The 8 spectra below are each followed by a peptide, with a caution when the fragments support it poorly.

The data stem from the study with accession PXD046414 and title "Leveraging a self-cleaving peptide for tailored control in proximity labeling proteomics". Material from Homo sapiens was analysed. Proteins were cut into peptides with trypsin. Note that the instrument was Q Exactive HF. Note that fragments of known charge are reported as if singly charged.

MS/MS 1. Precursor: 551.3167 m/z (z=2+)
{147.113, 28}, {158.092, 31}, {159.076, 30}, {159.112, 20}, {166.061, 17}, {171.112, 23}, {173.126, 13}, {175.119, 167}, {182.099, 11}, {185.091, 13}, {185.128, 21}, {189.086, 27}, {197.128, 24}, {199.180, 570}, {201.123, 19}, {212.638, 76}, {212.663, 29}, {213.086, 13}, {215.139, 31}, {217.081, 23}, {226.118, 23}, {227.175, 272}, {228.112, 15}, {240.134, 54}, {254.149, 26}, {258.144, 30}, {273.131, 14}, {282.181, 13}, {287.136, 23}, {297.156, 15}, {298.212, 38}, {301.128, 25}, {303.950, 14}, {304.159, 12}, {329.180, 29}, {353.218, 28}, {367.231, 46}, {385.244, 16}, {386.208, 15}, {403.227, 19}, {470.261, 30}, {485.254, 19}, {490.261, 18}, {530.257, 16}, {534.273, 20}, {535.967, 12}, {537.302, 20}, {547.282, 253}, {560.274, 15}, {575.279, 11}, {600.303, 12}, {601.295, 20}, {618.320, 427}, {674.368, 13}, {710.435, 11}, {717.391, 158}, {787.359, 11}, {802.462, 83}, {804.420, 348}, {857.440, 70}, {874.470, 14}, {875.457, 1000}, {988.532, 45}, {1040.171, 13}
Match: LIASVAGSVER
Certainty: confident, 99%
Error: -0.1 ppm
Order not fixed by the main ion series: none
Peak annotations: 875.457 [y9], 199.180 [a2], 618.320 [y6], 804.420 [y8], 227.175 [b2], 547.282 [y5], 175.119 [y1], 717.391 [y7], 857.440 [y9-H2O], 240.134 [int(ASV-H2O)], 367.231 [b4-H2O], 988.532 [y10], 298.212 [b3], 158.092 [y1-NH3], 258.144 [int(ASV)], 159.076 [int(AS)], 329.180 [int(ASVA)], 287.136 [y2-NH3], 171.112 [int(VA)], 185.128 [int(IA)], 601.295 [y6-NH3], 403.227 [y3], 490.261 [y4], 385.244 [b4], 530.257 [y5-NH3], 304.159 [y2], 600.303 [y6-H2O]

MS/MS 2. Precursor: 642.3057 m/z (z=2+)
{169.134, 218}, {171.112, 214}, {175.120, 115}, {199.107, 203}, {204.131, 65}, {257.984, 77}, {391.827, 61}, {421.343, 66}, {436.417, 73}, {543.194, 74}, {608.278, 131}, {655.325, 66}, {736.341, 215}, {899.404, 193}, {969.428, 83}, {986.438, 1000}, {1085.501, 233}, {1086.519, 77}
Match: TPVSYQNTMSR
Certainty: confident, 99%
Error: -0.6 ppm
Order not fixed by the main ion series: T1-P2, N7-S10
Peak annotations: 986.438 [y8], 1085.501 [y9], 736.341 [y6], 171.112 [a2], 199.107 [b2], 899.404 [y7], 608.278 [y5], 175.120 [y1]

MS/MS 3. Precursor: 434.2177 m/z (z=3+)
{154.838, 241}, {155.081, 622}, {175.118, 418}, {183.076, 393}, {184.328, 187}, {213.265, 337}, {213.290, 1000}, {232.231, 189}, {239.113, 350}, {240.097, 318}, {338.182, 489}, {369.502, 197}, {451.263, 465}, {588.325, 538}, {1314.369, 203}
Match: EAQQQQHLYR
Certainty: probable, 90%
Error: -0.6 ppm
Order not fixed by the main ion series: E1-Q6
Peak annotations: 588.325 [y4], 338.182 [y2], 451.263 [y3], 175.118 [y1], 183.076 [b2-H2O]

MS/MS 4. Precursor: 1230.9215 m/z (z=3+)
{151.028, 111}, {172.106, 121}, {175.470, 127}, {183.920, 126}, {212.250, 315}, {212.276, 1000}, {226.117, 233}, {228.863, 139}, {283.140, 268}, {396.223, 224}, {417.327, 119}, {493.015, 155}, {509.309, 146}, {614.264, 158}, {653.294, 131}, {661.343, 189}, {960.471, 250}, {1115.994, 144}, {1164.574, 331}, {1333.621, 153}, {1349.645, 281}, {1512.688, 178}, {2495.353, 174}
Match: ASGAGGAGGQAYSPGQPQGLLGPQAYGQGFGGGQAQDLSK
Certainty: possible, 60%
Peak annotations: 1164.574 [y12], 1349.645 [y14], 283.140 [int(PGQ)], 960.471 [y10], 396.223 [int(PQGL)], 661.343 [y6], 1512.688 [y15], 509.309 [int(PQGLL)]

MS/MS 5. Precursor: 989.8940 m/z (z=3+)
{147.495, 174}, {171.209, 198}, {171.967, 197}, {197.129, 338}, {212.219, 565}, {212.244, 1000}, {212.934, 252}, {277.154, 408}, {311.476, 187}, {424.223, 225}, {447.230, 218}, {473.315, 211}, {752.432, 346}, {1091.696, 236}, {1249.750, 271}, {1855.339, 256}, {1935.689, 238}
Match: IYFLNQLGDLALSAAQSALLLGIGLQHK
Certainty: possible, 60%
Peak annotations: 277.154 [b2], 752.432 [y7], 1249.750 [y12], 1091.696 [y10], 424.223 [b3]

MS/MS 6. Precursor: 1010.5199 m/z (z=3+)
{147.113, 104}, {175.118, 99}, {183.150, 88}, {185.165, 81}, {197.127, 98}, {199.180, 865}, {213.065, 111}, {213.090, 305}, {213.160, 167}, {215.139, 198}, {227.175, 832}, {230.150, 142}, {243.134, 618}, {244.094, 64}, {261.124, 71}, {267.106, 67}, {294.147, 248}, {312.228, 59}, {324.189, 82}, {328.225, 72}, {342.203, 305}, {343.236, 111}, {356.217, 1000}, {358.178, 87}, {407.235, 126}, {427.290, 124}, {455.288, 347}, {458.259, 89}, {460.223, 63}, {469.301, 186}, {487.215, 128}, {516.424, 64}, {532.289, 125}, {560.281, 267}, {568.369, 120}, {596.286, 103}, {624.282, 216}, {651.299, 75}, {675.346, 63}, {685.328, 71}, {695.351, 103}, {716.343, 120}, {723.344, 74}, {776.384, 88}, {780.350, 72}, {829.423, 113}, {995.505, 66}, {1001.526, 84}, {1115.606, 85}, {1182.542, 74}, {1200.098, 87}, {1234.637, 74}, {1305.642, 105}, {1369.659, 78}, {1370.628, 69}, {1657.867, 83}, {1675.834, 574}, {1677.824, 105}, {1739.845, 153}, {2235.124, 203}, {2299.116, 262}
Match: ILELVVPLM(ox)EHPSETFLATIEEDLM(ox)K
Certainty: probable, 90%
Error: -0.3 ppm
Order not fixed by the main ion series: V6-H11, P12-I20, E22-D23
Peak annotations: 356.217 [b3], 199.180 [a2], 227.175 [b2], 1675.834 [y15-CH4SO], 455.288 [int(LELV)], 342.203 [int(ELV)], 2299.116 [y20-CH4SO], 294.147 [y2], 624.282 [int(PLM(ox)EH)], 469.301 [b4], 1739.845 [y15], 230.150 [y2-CH4SO], 407.235 [y3], 716.343 [y6-CH4SO], 568.369 [b5], 829.423 [y7-CH4SO], 343.236 [y3-CH4SO], 147.113 [y1], 458.259 [y4-CH4SO], 358.178 [int(PLM(ox))], 324.189 [int(ELV-H2O)], 651.299 [y5], 328.225 [a3], 780.350 [y6], 312.228 [int(LVV)]

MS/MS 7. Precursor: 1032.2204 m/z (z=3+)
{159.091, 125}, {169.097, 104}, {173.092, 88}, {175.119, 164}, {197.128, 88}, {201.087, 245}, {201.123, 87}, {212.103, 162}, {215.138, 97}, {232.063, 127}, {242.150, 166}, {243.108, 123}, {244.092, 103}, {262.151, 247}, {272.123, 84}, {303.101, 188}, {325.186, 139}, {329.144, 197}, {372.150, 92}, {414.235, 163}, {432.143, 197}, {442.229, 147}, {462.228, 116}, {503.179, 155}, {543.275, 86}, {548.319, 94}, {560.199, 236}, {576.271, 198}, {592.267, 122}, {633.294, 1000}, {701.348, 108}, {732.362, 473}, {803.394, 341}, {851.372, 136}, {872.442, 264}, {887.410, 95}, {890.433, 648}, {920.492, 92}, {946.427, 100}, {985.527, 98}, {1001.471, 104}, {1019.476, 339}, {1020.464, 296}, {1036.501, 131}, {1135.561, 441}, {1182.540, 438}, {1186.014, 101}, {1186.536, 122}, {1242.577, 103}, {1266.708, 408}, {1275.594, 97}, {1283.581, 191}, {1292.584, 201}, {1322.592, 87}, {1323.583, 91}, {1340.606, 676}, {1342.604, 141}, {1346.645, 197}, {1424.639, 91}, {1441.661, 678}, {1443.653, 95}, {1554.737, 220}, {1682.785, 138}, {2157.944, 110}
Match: LLSTEPHEEVPNILQQPLALGYFVSTAK
Certainty: possible, 60%
Peak annotations: 1135.561 [b10], 1266.708 [y12], 872.442 [y8], 1346.645 [b12], 1036.501 [b9], 985.527 [y9], 201.123 [y2-NH3]

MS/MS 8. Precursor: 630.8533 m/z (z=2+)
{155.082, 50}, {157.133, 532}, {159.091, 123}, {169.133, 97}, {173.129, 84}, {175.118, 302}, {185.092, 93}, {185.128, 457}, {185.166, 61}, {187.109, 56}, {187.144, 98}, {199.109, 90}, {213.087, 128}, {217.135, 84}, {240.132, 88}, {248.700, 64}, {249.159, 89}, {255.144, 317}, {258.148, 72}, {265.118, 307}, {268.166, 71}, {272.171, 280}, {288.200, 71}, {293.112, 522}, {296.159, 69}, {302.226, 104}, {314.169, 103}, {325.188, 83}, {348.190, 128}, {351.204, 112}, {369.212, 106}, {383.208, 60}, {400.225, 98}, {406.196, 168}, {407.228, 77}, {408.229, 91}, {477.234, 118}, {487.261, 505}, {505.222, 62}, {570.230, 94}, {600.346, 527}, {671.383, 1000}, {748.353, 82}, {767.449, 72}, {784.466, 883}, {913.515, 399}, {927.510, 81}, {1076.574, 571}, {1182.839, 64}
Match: AIYELAISQPR
Certainty: confident, 99%
Error: +3.7 ppm
Order not fixed by the main ion series: A1-I2
Peak annotations: 671.383 [y6], 784.466 [y7], 1076.574 [y9], 157.133 [a2], 600.346 [y5], 293.112 [int(YE)], 487.261 [y4], 185.128 [b2], 913.515 [y8], 255.144 [y2-NH3], 265.118 [int(YE-CO)], 175.118 [y1], 272.171 [y2], 406.196 [int(IYE)], 348.190 [b3], 477.234 [b4], 314.169 [int(ELA)], 400.225 [y3], 296.159 [int(ELA-H2O)]